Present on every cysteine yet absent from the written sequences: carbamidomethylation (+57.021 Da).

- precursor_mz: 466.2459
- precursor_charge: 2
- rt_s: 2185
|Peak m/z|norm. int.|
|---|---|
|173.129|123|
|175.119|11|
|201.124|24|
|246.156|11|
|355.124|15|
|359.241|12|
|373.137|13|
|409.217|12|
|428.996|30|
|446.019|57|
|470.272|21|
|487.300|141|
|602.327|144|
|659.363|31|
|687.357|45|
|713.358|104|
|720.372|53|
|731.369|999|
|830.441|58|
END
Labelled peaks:
175.119 y1 +R
246.156 y2 +A
359.241 y3 +L
487.300 y4 +Q
602.327 y5 +D
731.369 y6 +E
830.441 y7 +V
201.124 b2 +TV
470.272 y4-NH3
713.358 y6-H2O
173.129 a2
355.124 int(EDQ-H2O)
373.137 int(EDQ)
Peptide call: TVEDQLAR (99%)
Modified residues: none; Precursor mass error: +0.2 ppm; Matched intensity: 88%; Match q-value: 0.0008; Protein match: Non-selective voltage-gated ion channel VDAC1 (VDAC1, P21796); Location: 86-93; Taxon: Homo sapiens

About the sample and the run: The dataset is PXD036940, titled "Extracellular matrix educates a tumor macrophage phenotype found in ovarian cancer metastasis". The sample material stems from Homo sapiens. Sample details: clinical group: ovarian cancer metastasis; extract: ECM enrichment, urea solubilization, trypsin digest. The proteins had been digested by trypsin. Measurements were performed with Q Exactive as the instrument.